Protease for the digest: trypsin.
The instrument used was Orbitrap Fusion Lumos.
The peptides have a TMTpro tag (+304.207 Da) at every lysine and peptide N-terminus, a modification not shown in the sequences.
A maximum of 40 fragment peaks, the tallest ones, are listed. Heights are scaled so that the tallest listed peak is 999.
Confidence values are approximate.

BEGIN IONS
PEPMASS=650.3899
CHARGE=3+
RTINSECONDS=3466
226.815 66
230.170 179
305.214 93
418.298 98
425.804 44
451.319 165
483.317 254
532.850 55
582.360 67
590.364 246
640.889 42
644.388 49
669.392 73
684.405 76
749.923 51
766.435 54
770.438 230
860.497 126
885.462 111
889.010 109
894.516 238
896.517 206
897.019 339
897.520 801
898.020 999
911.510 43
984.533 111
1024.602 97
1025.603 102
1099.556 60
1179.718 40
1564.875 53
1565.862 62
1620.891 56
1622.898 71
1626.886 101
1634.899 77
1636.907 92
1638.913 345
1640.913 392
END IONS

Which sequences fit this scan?
LKDVDTSMK
Estimated confidence: firm

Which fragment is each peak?
451.319 = y1, 582.360 = y2, 669.392 = y3, 770.438 = y4, 885.462 = y5, 984.533 = y6, 1099.556 = y7, 766.435 = y8 2+, 418.298 = b1, 425.804 = b2 2+, 483.317 = b3 2+, 532.850 = b4 2+, 1179.718 = b5, 590.364 = b5 2+, 640.889 = b6 2+, 684.405 = b7 2+, 749.923 = b8 2+, 644.388 = parent-H2O 3+, 305.214 = intact tag

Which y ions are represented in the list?
y1, y2, y3, y4, y5, y6, y7 and y8.

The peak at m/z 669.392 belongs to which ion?
Peak at m/z 669.392, assigned y3: the last 3 residues (SMK), charge 1+.